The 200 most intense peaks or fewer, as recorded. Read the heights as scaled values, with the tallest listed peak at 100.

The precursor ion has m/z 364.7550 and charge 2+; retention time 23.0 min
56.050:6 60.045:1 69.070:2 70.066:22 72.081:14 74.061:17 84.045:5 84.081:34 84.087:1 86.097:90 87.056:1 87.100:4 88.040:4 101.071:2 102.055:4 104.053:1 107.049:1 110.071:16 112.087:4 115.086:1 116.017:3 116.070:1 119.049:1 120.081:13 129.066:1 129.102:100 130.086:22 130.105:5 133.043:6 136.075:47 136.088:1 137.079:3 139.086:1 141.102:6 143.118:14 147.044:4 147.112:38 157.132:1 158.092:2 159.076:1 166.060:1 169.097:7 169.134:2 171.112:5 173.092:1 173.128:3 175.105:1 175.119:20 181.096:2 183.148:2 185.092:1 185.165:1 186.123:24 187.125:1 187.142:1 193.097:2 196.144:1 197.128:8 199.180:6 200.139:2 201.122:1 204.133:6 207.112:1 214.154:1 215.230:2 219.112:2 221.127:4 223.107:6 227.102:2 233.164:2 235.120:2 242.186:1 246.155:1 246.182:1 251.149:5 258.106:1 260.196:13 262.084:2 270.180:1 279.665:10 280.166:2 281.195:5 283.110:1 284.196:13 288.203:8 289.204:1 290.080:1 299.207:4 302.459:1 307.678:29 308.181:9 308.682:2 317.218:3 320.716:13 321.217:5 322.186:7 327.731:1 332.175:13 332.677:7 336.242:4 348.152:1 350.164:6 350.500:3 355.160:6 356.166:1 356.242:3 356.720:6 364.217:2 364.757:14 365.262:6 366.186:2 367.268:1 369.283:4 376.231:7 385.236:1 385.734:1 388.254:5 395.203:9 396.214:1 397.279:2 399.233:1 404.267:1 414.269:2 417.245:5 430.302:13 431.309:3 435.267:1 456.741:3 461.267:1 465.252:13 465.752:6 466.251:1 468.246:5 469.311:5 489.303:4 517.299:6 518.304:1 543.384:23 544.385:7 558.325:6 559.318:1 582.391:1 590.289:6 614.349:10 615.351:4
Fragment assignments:
- 147.112: y1 +K
- 260.196: y2 +I
- 430.302: y4 +GL
- 543.384: y5 +L
- 336.242: y6 2+ +K
- 186.123: b2 +GK
- 299.207: b3 +L
- 469.311: b5 +GL
- 582.391: b6 +I
- 129.102: y1-H2O
- 130.086: y1-NH3
- 242.186: y2-H2O
- 327.731: y6-NH3 2+
- 169.097: b2-NH3
- 281.195: b3-H2O
- 356.242: p-NH3 2+
- 364.757: p 2+
- 284.196: internal LGL
- 397.279: internal LGLI
- 84.081: imm(K-NH3)
- 86.097: imm(L/I)
- 87.100: imm(L/I) iso1
- 130.105: y1-H2O iso1
- 187.125: b2 iso1
- 365.262: p 2+ iso1
- 431.309: y4 iso1
- 544.385: y5 iso1
Assignment: GKLGLIK (weak, 60%)
Apparently also in the isolation window: LPEGAIK [z=2] - y4 388.254, b5 468.246, y5 517.299, y6 614.349

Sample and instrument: Sample from Nasonia vitripennis. Protease used: trypsin. Instrument used: Q Exactive HF.